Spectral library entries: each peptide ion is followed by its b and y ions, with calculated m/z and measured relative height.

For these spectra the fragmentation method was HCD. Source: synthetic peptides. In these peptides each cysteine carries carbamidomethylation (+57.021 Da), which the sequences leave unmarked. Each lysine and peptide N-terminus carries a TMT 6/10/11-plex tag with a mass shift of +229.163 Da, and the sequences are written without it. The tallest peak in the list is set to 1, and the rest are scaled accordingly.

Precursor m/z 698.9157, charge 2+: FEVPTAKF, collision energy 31
377.239/0.130 b1;
396.744/0.010 y5++;
506.281/0.510 b2;
523.344/0.080 y2;
594.381/0.060 y3;
605.350/0.590 b3;
616.376/0.210 b7++;
695.429/0.060 y4;
702.402/0.020 b4;
792.482/1.000 y5;
803.450/0.040 b5;
874.487/0.060 b6;
891.550/0.230 y6;
1020.593/0.160 y7

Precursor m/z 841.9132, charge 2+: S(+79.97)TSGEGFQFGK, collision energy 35
376.276/1.000 y1;
397.169/0.210 b1;
433.297/0.640 y2;
580.366/0.580 y3;
708.424/0.260 y4;
828.334/0.050 b6;
855.493/0.110 y5;
912.514/0.480 y6;
1098.578/0.190 y8;
1185.610/0.120 y9;
1286.658/0.110 y10

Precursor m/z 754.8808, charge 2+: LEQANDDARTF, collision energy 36
166.086/0.040 y1;
267.134/0.100 y2;
343.254/0.200 b1;
423.235/0.030 y3;
472.297/0.260 b2;
494.272/1.000 y4;
600.355/0.210 b3;
609.299/0.250 y5;
621.817/0.130 b9++;
671.393/0.130 b4;
672.341/0.030 b10++;
724.326/0.020 y6;
785.435/0.070 b5;
838.369/0.030 y7;
900.462/0.180 b6;
909.406/0.050 y8;
1015.489/0.410 b7;
1037.465/0.060 y9;
1086.526/0.050 b8;
1166.507/0.100 y10

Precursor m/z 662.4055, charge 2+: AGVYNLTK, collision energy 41
301.207/0.140 b1;
358.229/0.190 b2;
376.276/1.000 y1;
457.297/0.210 b3;
477.323/0.080 y2;
590.407/0.080 y3;
620.361/0.090 b4;
704.450/0.050 y4;
734.403/0.160 b5;
847.488/0.060 b6;
867.514/0.040 y5

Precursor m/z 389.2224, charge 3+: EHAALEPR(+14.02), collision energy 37
189.135/0.500 y1;
248.639/0.780 b2++;
284.158/0.270 b3++;
286.187/1.000 y2;
319.677/0.060 b4++;
359.213/0.780 b1;
415.230/0.110 y3;
496.272/0.690 b2;
528.314/0.230 y4;
567.309/0.110 b3;
599.351/0.170 y5;
638.346/0.070 b4;
670.388/0.050 y6